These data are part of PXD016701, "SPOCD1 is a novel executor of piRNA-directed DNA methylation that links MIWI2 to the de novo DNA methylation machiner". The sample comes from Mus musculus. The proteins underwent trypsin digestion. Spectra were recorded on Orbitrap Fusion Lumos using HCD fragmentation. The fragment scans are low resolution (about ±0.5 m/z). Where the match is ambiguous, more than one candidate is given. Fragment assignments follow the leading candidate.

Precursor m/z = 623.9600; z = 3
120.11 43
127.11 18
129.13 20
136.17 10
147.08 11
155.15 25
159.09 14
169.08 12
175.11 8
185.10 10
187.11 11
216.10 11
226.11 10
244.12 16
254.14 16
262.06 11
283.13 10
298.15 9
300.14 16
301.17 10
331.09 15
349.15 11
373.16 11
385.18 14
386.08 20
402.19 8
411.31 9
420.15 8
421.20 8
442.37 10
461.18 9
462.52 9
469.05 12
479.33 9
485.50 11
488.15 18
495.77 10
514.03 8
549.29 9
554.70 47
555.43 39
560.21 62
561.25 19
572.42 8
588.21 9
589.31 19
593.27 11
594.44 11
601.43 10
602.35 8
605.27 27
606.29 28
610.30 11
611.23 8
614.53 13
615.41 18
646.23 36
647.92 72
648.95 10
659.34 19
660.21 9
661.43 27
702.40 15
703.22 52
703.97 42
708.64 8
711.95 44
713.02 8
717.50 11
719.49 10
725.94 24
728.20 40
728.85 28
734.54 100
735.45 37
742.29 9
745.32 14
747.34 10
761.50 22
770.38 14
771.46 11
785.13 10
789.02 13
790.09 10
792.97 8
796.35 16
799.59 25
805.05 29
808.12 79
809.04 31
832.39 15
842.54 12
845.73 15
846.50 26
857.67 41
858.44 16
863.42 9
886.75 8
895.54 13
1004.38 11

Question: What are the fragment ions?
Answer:
120.11,Imm-F
175.11,y1
244.12,b3-H2O
262.06,b3
349.15,b4
554.70,y10++
560.21,y4
561.25,y4 isotope
606.29,b13++
647.92,y12++
659.34,y5
660.21,y5 isotope
711.95,y13++
761.50,y14++
796.35,y6
805.05,y15++

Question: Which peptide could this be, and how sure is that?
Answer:
1) GGFSVQGEPSGAHVPC[+57.0215]QR (0.99)

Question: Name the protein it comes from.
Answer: Protein KHNYN (Khnyn, Q80U38), residues 313 to 330.